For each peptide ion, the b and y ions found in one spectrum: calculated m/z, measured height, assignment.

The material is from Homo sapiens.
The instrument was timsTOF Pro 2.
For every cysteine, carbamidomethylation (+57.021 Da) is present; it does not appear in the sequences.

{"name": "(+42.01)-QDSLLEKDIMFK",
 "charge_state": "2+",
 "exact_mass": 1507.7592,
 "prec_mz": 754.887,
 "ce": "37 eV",
 "mz": [373.135, 486.219, 781.428, 910.470, 599.304, 425.222, 286.103, 1136.638, 1023.554, 728.346],
 "i": [100, 93, 77, 73, 63, 50, 45, 44, 31, 23],
 "ion": ["b3", "b4", "y6", "y7", "b5", "y3", "b2", "y9", "y8", "b6"]}

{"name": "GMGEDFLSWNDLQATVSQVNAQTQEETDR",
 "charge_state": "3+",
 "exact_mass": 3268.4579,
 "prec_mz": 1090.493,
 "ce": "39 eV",
 "mz": [503.725, 520.236, 645.800, 1604.751, 1191.524, 649.279, 777.337, 952.951, 1077.481, 750.313, 1006.444, 878.385, 1290.592],
 "i": [100, 71, 66, 51, 48, 42, 41, 39, 27, 19, 18, 8, 8],
 "ion": ["y8^2+", "y4", "y11^2+", "y14", "y10", "y5", "y6", "y17^2+", "y9", "b7", "y8", "y7", "y11"]}

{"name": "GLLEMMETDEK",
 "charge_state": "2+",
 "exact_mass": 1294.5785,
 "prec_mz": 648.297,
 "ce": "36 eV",
 "mz": [752.313, 1125.480, 883.354, 1012.396, 492.230, 621.273, 413.239, 391.182],
 "i": [100, 83, 73, 55, 47, 34, 33, 26],
 "ion": ["y6", "y9", "y7", "y8", "y4", "y5", "b4", "y3"]}

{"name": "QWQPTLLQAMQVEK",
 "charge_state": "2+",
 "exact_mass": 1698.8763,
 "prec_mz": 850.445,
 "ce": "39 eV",
 "mz": [443.204, 1257.687, 946.503, 833.419, 1385.746, 705.360, 1160.634, 634.323, 1059.587],
 "i": [100, 75, 65, 58, 55, 40, 33, 28, 25],
 "ion": ["b3", "y11", "y8", "y7", "y12", "y6", "y10", "y5", "y9"]}

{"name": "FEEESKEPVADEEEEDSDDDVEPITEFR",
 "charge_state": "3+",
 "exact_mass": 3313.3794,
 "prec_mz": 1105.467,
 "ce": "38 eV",
 "mz": [762.414, 889.368, 1146.531, 1432.586, 1276.993, 406.161, 381.711, 1027.422, 833.858, 1218.514, 990.397, 990.525, 553.280, 622.235, 891.457, 1162.938, 1212.472, 451.230, 665.362, 946.881, 1519.641, 1220.579, 552.278, 1075.494, 879.373, 1105.552, 750.330],
 "i": [100, 54, 54, 53, 52, 50, 47, 46, 44, 44, 40, 40, 38, 37, 36, 31, 31, 28, 28, 28, 26, 22, 20, 19, 17, 14, 13],
 "ion": ["y6", "b15^2+", "b10", "b25^2+", "b22^2+", "b3", "y6^2+", "y17^2+", "y14^2+", "y21^2+", "b17^2+", "y8", "y9^2+", "b5", "y7", "b20^2+", "b21^2+", "y3", "y5", "b16^2+", "b13", "y10", "y4", "b9", "b7", "y9", "b6"]}

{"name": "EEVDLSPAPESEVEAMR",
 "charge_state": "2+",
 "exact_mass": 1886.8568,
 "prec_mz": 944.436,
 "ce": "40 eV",
 "mz": [377.197, 821.382, 586.272, 1047.478, 473.188, 1154.521, 734.350, 841.394, 1215.567, 1415.683, 673.304, 1302.599, 1530.710, 506.239, 950.425],
 "i": [100, 95, 93, 93, 90, 84, 82, 75, 70, 69, 62, 53, 51, 27, 15],
 "ion": ["y3", "y7", "b5", "y9", "b4", "b11", "y6", "b8", "y11", "y13", "b6", "y12", "y14", "y4", "y8"]}

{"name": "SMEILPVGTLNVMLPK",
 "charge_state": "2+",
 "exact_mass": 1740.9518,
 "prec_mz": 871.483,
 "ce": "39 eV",
 "mz": [488.290, 348.122, 1168.676, 219.080, 461.206, 701.401, 1071.623, 574.291, 827.433, 972.555, 1281.760],
 "i": [100, 94, 86, 84, 77, 65, 64, 53, 51, 40, 22],
 "ion": ["y4", "b3", "y11", "b2", "b4", "y6", "y10", "b5", "b8", "y9", "y12"]}

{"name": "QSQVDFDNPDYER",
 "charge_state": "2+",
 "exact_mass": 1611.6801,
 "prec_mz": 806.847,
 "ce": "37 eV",
 "mz": [344.156, 467.225, 679.305, 793.348, 908.374, 820.347, 705.320, 582.252, 1269.538, 443.225, 1055.443, 558.252, 1170.470],
 "i": [100, 94, 69, 67, 63, 56, 55, 52, 51, 26, 19, 10, 10],
 "ion": ["b3", "y3", "y5", "y6", "y7", "b7", "b6", "y4", "y10", "b4", "y8", "b5", "y9"]}

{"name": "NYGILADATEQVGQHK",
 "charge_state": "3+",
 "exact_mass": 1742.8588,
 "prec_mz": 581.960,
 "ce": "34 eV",
 "mz": [648.831, 568.320, 278.114, 696.379, 1183.570, 284.172, 448.219, 499.257, 335.135, 469.252, 926.469, 1296.654, 1112.533, 997.506],
 "i": [100, 99, 84, 71, 54, 51, 47, 43, 35, 34, 34, 25, 17, 10],
 "ion": ["y12^2+", "y5", "b2", "y6", "y11", "y2", "b4", "y9^2+", "b3", "y4", "y8", "y12", "y10", "y9"]}

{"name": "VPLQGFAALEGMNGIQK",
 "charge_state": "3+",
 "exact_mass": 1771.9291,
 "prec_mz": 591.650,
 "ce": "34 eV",
 "mz": [642.361, 747.382, 897.519, 388.255, 445.277, 713.398, 876.424, 559.320, 495.293, 1060.546, 690.360, 784.435, 989.508],
 "i": [100, 76, 62, 58, 56, 52, 51, 48, 44, 30, 21, 10, 7],
 "ion": ["b6", "y7", "b9", "y3", "y4", "b7", "y8", "y5", "b5", "y10", "y6", "b8", "y9"]}